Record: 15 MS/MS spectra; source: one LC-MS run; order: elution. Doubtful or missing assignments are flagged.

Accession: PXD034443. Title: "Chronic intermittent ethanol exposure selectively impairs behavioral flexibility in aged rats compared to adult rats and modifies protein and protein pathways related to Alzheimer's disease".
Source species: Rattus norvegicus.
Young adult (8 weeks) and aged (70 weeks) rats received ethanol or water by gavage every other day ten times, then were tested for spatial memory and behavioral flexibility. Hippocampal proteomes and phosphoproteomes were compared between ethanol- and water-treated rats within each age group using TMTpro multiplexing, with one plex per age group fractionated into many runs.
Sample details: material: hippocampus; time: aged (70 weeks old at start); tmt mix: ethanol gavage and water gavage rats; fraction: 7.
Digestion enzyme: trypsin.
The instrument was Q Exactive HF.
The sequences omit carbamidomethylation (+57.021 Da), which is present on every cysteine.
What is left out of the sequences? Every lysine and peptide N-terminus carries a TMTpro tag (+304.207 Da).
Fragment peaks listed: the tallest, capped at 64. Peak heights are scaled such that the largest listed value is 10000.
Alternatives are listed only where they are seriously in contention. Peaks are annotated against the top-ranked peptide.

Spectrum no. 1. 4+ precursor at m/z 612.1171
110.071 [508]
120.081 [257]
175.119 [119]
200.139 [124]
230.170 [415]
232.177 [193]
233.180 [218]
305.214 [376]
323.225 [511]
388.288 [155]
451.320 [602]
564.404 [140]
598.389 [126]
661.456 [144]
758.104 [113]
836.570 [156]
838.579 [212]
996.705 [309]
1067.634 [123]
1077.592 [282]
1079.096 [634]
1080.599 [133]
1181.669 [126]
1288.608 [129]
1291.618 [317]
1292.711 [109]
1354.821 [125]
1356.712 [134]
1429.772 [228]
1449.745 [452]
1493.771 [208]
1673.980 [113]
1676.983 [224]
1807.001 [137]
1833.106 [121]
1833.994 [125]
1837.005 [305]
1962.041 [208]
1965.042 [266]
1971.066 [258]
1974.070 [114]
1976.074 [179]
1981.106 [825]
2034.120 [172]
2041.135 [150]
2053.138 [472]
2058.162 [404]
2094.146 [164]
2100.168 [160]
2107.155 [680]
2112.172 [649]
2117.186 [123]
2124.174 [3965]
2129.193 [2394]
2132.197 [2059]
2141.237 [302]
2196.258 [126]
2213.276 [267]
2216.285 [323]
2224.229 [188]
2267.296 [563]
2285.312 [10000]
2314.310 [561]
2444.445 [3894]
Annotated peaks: 451.320 y1, 1449.745 b8, 305.214 whole tag, 996.705 y3, 564.404 y2, 1354.821 y7
Candidate peptides:
1. E[-18.0106]ENKGGEDKLK | very low
2. EE[-18.0106]NKGGEDKLK | very low
Observed mass: 2444.439 Da

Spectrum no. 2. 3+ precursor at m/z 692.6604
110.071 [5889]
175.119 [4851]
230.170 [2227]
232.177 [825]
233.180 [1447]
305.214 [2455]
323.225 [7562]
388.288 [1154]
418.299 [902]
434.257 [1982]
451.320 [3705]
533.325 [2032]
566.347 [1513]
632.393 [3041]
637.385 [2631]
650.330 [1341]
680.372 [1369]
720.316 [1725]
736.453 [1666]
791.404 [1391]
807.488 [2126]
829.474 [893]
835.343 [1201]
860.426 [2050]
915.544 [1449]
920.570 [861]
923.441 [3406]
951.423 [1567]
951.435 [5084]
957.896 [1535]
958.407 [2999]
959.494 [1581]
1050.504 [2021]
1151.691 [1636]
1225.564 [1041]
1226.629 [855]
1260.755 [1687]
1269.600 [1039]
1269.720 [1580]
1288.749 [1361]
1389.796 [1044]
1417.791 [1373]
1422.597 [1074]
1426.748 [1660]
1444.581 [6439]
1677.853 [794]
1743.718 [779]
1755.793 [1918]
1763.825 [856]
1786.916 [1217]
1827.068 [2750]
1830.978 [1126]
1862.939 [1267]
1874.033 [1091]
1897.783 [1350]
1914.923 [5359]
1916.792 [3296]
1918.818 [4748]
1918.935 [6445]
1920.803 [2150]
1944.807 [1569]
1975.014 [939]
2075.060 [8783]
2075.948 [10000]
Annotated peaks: 1444.581 y13, 175.119 y1, 632.393 b3, 305.214 whole tag, 720.316 y6, 835.343 y7, 418.299 b1
Candidate peptides:
1. IVDSGVQTDDEETADR + a sodium ion in place of a proton (+21.982 Da) (site open) | low
Observed mass: 2074.959 Da

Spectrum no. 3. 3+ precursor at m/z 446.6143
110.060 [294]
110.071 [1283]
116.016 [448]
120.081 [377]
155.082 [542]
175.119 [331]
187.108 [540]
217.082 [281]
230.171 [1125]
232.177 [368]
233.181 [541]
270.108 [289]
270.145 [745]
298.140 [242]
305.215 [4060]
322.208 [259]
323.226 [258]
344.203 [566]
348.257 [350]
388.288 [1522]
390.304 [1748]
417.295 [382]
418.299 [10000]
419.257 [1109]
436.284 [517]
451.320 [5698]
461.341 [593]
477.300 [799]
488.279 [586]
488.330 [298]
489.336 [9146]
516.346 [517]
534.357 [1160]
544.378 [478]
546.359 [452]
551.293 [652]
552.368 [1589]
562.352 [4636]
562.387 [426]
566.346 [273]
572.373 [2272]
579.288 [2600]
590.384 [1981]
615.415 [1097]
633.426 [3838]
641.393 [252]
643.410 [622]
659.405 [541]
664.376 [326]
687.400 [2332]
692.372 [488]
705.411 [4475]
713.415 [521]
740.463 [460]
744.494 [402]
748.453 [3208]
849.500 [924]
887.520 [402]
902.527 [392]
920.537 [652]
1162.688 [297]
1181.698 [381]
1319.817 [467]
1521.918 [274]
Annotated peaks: 418.299 b1, 489.336 b2, 451.320 y1, 705.411 b4, 305.215 whole tag, 633.426 y3, 748.453 y4, 687.400 b4-H2O, 572.373 b3-H2O, 590.384 b3, 390.304 a1, 534.357 y2, 615.415 y3-H2O, 849.500 y5, 920.537 y6, 461.341 a2, 516.346 y2-H2O, 562.387 a3, 887.520 b6, 902.527 y6-H2O, 217.082 int TD, 298.140 int DVT[-18.0106]
Candidate peptides:
1. LATDVT[-18.0106]K | fairly high
Elemental formula: C48[13C]14H106N10[15N]4O17
Explained intensity: 65%
From protein: Albumin (Alb, P02770)
Observed mass: 1336.821 Da

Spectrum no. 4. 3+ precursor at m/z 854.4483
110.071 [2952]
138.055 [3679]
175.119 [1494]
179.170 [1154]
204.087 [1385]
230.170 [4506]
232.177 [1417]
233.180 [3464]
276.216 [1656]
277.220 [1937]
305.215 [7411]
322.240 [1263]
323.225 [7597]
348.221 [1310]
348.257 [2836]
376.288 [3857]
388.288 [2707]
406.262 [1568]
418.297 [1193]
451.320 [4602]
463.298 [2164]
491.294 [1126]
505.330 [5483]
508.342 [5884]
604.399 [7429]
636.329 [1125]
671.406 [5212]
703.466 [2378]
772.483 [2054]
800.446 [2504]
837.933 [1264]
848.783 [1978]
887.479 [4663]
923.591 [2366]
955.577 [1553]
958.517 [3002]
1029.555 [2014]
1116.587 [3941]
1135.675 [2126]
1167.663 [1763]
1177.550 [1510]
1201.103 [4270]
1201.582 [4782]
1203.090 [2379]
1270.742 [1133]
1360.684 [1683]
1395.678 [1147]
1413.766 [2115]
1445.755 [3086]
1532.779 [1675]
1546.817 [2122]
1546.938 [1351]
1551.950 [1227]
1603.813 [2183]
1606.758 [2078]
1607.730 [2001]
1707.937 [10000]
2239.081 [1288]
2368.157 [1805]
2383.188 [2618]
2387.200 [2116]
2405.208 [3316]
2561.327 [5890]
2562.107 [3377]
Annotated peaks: 305.215 whole tag, 2561.327 parent, 508.342 y2, 671.406 y3, 887.479 y5, 451.320 y1, 1116.587 y8, 1445.755 b6, 958.517 y6, 800.446 y4, 1603.813 b8, 1606.758 y12, 1029.555 y7, 1167.663 b4, 1532.779 b7, 955.577 b2, 837.933 b9²⁺
Candidate peptides:
1. W[+31.9898]KPDYDSAASEYGK | low
Observed mass: 2560.323 Da

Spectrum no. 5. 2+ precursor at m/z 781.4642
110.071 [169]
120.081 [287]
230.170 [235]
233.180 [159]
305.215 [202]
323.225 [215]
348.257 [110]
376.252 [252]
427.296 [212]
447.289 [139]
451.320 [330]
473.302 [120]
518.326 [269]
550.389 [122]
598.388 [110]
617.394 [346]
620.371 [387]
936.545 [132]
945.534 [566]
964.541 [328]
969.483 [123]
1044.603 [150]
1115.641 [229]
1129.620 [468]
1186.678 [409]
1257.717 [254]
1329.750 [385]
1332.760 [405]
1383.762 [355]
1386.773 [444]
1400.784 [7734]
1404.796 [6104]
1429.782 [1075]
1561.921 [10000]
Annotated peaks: 1561.921 parent, 945.534 y5, 1186.678 y8, 617.394 b4, 451.320 y1, 964.541 b7, 120.081 immonium F, 518.326 b3, 376.252 b1, 1115.641 y7, 305.215 whole tag, 1044.603 y6, 447.289 b2, 936.545 a7, 598.388 y2, 348.257 a1
Candidate peptides:
1. AAAVPVEFK + a sodium ion in place of a proton (+21.982 Da) (site open) | low
Observed mass: 1560.914 Da

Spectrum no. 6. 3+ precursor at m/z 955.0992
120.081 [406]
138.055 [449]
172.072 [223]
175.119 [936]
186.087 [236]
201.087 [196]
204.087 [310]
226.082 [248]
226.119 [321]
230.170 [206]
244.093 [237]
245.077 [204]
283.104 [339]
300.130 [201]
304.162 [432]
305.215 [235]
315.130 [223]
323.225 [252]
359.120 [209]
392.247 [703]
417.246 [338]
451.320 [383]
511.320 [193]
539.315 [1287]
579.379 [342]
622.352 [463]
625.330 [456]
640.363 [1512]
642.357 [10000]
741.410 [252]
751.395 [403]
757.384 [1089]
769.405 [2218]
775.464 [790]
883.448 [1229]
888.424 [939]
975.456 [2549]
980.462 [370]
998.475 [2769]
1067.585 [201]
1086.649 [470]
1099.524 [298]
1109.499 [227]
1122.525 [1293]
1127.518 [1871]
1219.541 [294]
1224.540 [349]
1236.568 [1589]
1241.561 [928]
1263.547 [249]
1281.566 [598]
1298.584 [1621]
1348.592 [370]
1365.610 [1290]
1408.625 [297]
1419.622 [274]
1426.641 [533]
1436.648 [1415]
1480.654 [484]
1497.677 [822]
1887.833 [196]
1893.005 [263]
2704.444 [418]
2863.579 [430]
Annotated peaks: 642.357 y5, 998.475 b6, 975.456 y8, 769.405 b4, 1127.518 b7, 1298.584 b9, 1236.568 y10, 640.363 b3, 1436.648 y12, 1122.525 y9, 1365.610 y11, 539.315 b2, 883.448 b5, 757.384 y6, 888.424 y7, 175.119 y1, 1241.561 b8, 1497.677 b11, 392.247 b1, 1281.566 b9-NH3, 1426.641 b10, 1480.654 b11-NH3, 622.352 b3-H2O, 625.330 y5-NH3, 304.162 y2, 120.081 immonium F, 751.395 b4-H2O, 980.462 b6-H2O, 1348.592 y11-NH3, 1224.540 b8-NH3, 417.246 y3, 226.119 int PQ, 1099.524 a7, 1408.625 b10-H2O, 1219.541 y10-NH3, 1419.622 y12-NH3, 741.410 a4, 226.082 int EN-H2O, 244.093 int EN, 186.087 int GQ, 305.215 whole tag, 1109.499 b7-H2O, 172.072 int NG, 315.130 int AEN, 359.120 int END, 245.077 int DE, 300.130 int NGQ, 1887.833 b14, 201.087 int AE, 511.320 a2
Candidate peptides:
1. SFTENDENGQAENFSMDPQLER picked at isotope +1 | high
Elemental formula: C113[13C]7H181N31[15N]2O46S
Explained intensity: 90%
From protein: Dynamin-3 (Dnm3, Q08877)
Observed mass: 2862.276 Da (M+1 peak)

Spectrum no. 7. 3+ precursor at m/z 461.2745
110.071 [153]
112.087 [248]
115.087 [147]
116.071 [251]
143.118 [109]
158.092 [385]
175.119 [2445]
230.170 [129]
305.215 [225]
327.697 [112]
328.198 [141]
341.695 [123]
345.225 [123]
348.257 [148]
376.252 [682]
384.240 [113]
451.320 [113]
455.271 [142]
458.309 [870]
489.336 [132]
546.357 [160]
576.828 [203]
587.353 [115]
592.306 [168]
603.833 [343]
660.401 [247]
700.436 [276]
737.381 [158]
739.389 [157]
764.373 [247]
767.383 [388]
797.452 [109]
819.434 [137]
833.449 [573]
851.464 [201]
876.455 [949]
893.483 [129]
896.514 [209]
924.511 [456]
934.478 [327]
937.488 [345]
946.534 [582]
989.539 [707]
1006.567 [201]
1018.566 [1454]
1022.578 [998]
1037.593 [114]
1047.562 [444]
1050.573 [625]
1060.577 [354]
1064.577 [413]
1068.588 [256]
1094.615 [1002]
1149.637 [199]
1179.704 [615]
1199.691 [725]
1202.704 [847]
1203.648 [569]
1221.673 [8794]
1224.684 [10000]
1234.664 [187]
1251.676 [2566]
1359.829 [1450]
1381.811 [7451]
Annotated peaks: 1381.811 parent, 175.119 y1, 1094.615 b8, 876.455 y8-NH3, 458.309 y4, 989.539 y9-NH3, 376.252 b1, 924.511 b6, 158.092 y1-NH3, 112.087 immonium R-NH3, 660.401 b4, 305.215 whole tag, 896.514 a6, 1006.567 y9, 592.306 y5-NH3, 546.357 b3, 348.257 a1, 455.271 parent-H2O³⁺, 328.198 y3-NH3, 819.434 y7-NH3, 489.336 b2, 893.483 y8, 345.225 y3, 1037.593 b7
Candidate peptides:
1. AIGNIELGIR plus a sodium ion in place of a proton (+21.982 Da), site not determined | fairly high
From protein: Microtubule-associated protein 1B (Map1b, P15205)
Observed mass: 1380.802 Da

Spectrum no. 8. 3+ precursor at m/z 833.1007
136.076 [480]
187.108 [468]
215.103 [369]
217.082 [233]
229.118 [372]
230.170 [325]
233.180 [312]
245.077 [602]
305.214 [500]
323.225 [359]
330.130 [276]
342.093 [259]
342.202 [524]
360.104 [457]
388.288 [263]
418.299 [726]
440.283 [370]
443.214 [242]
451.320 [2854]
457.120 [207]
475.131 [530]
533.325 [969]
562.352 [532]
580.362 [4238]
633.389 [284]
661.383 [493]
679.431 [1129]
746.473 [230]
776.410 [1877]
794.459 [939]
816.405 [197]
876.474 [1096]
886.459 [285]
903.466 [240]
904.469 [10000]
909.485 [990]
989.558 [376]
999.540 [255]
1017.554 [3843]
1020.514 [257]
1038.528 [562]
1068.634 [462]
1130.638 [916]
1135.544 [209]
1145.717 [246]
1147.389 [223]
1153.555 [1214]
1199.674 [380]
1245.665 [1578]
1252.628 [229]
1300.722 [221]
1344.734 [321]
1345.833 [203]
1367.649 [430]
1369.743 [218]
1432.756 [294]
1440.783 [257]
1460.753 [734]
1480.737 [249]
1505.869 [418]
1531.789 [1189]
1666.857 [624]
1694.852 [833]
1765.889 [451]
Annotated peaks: 904.469 b6, 580.362 y2, 1017.554 b7, 451.320 y1, 776.410 b4, 1245.665 b9, 1153.555 y7, 679.431 y3, 876.474 a6, 909.485 y5, 533.325 b2, 794.459 y4, 1130.638 b8, 418.299 b1, 245.077 int DE, 1038.528 y6, 562.352 y2-H2O, 475.131 int DEDD, 342.202 int ILD, 305.214 whole tag, 661.383 b3, 187.108 int DV-CO, 360.104 int DED, 1367.649 y9, 989.558 a7, 229.118 int LD, 215.103 int DV, 1344.734 b10, 886.459 b6-H2O, 633.389 a3, 330.130 int DVD, 342.093 int DED-H2O, 1020.514 y6-H2O, 999.540 b7-H2O, 1480.737 y10, 443.214 int LDVD, 217.082 int DE-CO, 1252.628 y8, 1135.544 y7-H2O, 816.405 b5-NH3
Candidate peptides:
1. LDQDGAILDVDEDDVEK | medium
Observed mass: 2496.280 Da

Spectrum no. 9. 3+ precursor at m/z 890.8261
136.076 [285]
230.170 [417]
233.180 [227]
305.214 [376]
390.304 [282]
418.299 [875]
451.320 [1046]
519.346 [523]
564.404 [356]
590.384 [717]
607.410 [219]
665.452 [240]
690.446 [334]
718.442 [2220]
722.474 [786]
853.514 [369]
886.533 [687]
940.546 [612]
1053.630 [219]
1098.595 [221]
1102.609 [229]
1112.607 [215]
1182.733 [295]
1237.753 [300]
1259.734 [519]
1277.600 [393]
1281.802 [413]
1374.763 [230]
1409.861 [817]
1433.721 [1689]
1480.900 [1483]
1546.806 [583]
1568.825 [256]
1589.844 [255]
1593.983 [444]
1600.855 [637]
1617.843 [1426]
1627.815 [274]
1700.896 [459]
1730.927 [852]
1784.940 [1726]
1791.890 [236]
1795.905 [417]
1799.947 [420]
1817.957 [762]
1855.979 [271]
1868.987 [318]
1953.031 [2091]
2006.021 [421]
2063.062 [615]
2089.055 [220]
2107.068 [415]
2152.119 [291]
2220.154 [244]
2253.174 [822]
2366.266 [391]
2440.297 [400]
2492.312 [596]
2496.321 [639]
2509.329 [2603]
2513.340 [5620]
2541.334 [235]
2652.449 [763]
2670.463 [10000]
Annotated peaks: 2670.463 parent, 718.442 b4, 1953.031 y16, 1784.940 y14, 1433.721 b11, 1617.843 b13, 451.320 y1, 418.299 b1, 1730.927 b14, 2253.174 y19, 722.474 y4, 1817.957 b15, 590.384 b3, 886.533 b6, 1600.855 y12, 2063.062 y17-H2O, 940.546 y6, 1546.806 b12, 519.346 b2, 2006.021 b17, 1799.947 b15-H2O, 2107.068 b18, 305.214 whole tag, 853.514 y5, 564.404 y2, 690.446 a4, 1237.753 y9, 2152.119 y18, 390.304 a1, 1855.979 y15, 1589.844 a13, 2220.154 b19, 665.452 y3, 1374.763 y10, 2089.055 b18-H2O, 1053.630 y7
Candidate peptides:
1. LTAQPAPSPEDLALSMGTIK + a sodium ion in place of a proton (+21.982 Da) (site open) | fairly high
Observed mass: 2669.456 Da

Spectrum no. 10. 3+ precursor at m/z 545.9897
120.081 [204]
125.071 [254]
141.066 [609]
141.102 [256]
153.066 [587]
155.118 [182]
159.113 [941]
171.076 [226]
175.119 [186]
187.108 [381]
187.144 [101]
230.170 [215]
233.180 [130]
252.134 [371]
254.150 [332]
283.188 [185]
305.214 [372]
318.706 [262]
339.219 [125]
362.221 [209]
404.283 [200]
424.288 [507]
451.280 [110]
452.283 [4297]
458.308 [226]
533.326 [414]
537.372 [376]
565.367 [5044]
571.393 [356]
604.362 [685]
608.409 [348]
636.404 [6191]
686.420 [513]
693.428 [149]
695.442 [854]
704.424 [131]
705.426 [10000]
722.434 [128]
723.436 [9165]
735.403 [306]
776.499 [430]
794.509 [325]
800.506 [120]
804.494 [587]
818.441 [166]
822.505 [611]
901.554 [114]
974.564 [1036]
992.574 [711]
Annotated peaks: 604.362 b3, 686.420 y6, 533.326 b2, 305.214 whole tag, 571.393 y5, 735.403 b4, 458.308 y4, 404.283 b1, 175.119 y1, 818.441 b5-H2O
Candidate peptides:
1. VEAMTLDLAVLR picked at isotope +1 | fairly high
Elemental formula: C66[13C]7H128N16[15N]2O21S
Explained intensity: 7%
Observed mass: 1634.947 Da (M+1 peak)

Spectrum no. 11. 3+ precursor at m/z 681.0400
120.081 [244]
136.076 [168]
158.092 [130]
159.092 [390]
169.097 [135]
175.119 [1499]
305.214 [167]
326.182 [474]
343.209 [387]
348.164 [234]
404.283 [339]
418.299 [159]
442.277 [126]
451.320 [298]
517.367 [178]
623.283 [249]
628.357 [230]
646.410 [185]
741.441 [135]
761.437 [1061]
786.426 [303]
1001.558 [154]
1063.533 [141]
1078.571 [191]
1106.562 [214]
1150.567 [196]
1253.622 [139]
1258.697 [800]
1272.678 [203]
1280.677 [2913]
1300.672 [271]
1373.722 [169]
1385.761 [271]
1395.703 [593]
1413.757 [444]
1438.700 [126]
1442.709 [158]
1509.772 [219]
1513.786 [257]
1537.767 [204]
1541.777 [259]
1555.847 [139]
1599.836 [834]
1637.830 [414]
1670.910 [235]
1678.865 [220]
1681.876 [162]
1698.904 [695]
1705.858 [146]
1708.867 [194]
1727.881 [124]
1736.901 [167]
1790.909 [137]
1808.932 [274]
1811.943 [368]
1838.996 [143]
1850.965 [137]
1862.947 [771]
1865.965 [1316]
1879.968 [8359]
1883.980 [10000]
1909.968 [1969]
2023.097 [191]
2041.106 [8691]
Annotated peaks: 2041.106 parent, 175.119 y1, 1599.836 b11, 1258.697 y11, 1698.904 b12, 1395.703 y12, 326.182 y3-NH3, 1413.757 b10, 1637.830 y14, 159.092 immonium W, 343.209 y3, 404.283 b1, 1385.761 a10, 1300.672 b9, 1670.910 a12, 628.357 y5, 1272.678 a9, 646.410 b3, 517.367 b2, 136.076 immonium Y, 305.214 whole tag, 1001.558 y8, 741.441 y6, 158.092 y1-NH3, 442.277 y4
Candidate peptides:
1. VIEDLSGPYIWVPAR with a sodium ion in place of a proton (+21.982 Da); the site is not settled | fairly high
Observed mass: 2040.098 Da

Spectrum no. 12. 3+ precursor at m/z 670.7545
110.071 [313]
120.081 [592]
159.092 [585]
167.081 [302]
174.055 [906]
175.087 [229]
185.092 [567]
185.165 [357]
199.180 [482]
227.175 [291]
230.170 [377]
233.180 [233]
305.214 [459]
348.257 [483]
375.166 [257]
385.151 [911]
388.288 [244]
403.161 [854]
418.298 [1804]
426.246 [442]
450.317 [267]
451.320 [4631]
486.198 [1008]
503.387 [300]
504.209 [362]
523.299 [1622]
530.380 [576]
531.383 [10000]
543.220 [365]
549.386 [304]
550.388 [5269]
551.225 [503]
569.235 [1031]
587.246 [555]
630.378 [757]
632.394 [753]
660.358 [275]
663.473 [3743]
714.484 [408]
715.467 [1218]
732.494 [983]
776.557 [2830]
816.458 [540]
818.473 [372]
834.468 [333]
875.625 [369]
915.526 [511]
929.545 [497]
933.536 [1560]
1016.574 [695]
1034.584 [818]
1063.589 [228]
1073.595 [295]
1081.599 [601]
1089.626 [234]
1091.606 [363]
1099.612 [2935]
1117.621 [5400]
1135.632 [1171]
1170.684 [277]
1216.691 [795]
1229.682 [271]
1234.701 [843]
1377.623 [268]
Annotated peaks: 531.383 b2, 1117.621 b7-H2O, 550.388 y2, 451.320 y1, 663.473 y3, 776.557 y4, 418.298 b1, 933.536 b5, 715.467 b4, 1135.632 b7, 385.151 int PSW[+31.9898]-H2O, 403.161 int PSW[+31.9898], 1234.701 b8, 1034.584 b6, 1216.691 b8-H2O, 1016.574 b6-H2O, 159.092 immonium W, 185.092 int PS, 915.526 b5-H2O, 199.180 int IL-CO, 305.214 whole tag, 875.625 y5, 504.209 int PSW[+31.9898]T, 167.081 int PS-H2O, 503.387 a2, 227.175 int IL
Candidate peptides:
1. LIPSW[+31.9898]TTVILVK | fairly high
Elemental formula: C83[13C]14H162N16[15N]4O24
Explained intensity: 69%
From protein: Calcium/calmodulin-dependent protein kinase kinase 1 (Camkk1, P97756)
Observed mass: 2009.242 Da

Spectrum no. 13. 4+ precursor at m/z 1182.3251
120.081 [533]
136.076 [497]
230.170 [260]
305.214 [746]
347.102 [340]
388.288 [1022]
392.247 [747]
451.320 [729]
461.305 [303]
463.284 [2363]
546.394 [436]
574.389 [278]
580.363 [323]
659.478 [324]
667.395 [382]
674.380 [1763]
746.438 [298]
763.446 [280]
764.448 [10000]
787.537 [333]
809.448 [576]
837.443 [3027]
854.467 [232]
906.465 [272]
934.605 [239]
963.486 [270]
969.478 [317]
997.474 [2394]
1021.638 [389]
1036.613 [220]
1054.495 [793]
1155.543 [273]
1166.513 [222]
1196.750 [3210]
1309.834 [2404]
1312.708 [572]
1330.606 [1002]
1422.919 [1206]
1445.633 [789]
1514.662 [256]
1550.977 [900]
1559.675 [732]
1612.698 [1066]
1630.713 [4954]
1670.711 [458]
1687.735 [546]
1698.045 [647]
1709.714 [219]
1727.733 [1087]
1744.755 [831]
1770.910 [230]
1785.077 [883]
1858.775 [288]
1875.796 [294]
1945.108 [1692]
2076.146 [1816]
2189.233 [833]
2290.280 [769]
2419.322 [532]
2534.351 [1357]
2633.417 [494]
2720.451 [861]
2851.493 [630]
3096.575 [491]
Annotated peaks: 764.448 y4, 1630.713 b12, 1196.750 y5, 837.443 b5, 1309.834 y6, 997.474 b6, 463.284 b2, 2076.146 y12, 674.380 b4, 1945.108 y11, 2534.351 y16, 1422.919 y7, 1727.733 b14-NH3, 1612.698 b12-H2O, 1330.606 b9, 1550.977 y8, 1785.077 y10, 2720.451 y18, 2189.233 y13, 1744.755 b14, 1054.495 b7, 1445.633 b10, 2290.280 y14, 392.247 b1, 305.214 whole tag, 1559.675 b11, 451.320 y1, 1698.045 y9, 2851.493 y19, 809.448 a5, 1687.735 b13, 120.081 immonium F, 2419.322 y15, 136.076 immonium Y, 2633.417 y17, 3096.575 y22, 1670.711 b13-NH3, 546.394 int LK, 667.395 y3, 347.102 int CGE, 787.537 int QILK, 659.478 int ILK, 580.363 y2, 969.478 a6, 746.438 y4-H2O, 1875.796 b15, 1858.775 b15-NH3, 1166.513 b8-NH3
Candidate peptides:
1. SAPNYCGEFDNAGGMMSVDETLMCSFQILKPSEK | high
Elemental formula: C185[13C]21H324N44[15N]6O65S5
Explained intensity: 92%
Observed mass: 4725.271 Da

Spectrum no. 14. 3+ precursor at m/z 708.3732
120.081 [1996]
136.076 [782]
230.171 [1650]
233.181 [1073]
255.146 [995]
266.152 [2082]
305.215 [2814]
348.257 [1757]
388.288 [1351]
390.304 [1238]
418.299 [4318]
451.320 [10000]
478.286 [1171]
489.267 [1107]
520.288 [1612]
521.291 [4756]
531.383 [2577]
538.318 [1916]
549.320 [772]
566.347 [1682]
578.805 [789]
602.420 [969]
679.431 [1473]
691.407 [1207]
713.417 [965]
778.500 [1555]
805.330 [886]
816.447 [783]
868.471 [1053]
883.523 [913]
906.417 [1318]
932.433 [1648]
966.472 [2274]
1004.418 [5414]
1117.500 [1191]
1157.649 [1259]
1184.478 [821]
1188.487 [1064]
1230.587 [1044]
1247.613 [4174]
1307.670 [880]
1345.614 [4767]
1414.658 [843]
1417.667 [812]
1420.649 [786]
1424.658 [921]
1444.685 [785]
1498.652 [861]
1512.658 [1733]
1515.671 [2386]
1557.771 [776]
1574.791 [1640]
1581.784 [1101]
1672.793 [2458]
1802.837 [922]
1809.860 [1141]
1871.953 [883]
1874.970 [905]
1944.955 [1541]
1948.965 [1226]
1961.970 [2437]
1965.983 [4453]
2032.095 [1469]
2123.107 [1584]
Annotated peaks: none
Candidate peptides: no confident match
Observed mass: 2122.098 Da

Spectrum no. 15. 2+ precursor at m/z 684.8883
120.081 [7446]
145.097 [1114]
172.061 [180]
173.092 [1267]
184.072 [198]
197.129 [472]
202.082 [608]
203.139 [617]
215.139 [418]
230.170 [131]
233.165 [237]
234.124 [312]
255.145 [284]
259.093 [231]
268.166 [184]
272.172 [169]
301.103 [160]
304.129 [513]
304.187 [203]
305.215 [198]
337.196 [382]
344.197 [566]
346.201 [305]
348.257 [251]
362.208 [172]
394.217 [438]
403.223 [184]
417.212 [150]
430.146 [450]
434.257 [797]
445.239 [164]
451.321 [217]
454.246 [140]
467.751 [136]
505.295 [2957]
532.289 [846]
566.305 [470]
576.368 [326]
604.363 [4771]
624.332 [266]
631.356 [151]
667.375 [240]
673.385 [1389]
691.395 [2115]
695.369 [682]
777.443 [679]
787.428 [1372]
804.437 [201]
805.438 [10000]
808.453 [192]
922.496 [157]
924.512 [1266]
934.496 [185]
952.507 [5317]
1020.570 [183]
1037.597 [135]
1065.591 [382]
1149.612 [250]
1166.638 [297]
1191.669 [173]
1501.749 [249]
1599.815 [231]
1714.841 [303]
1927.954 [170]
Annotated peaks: 805.438 b5, 120.081 immonium F, 952.507 b6, 604.363 b3, 505.295 b2, 691.395 b4, 673.385 b4-H2O, 787.428 b5-H2O, 173.092 int TA, 924.512 a6, 145.097 int TA-CO, 434.257 b1, 777.443 a5, 203.139 y2, 202.082 int SN, 344.197 int FLT-H2O, 197.129 int LT-H2O, 215.139 int LT, 1065.591 b7, 576.368 a3, 1166.638 b8, 1149.612 b8-NH3, 304.187 y3, 184.072 int SN-H2O, 305.215 whole tag, 934.496 b6-H2O, 362.208 int FLT, 1037.597 a7
Candidate peptides:
1. EAVSNFLTAL | high
Elemental formula: C56[13C]7H102N12[15N]2O19
Explained intensity: 82%
From protein: PEX5-related protein (Pex5l, Q925N3)
Observed mass: 1367.762 Da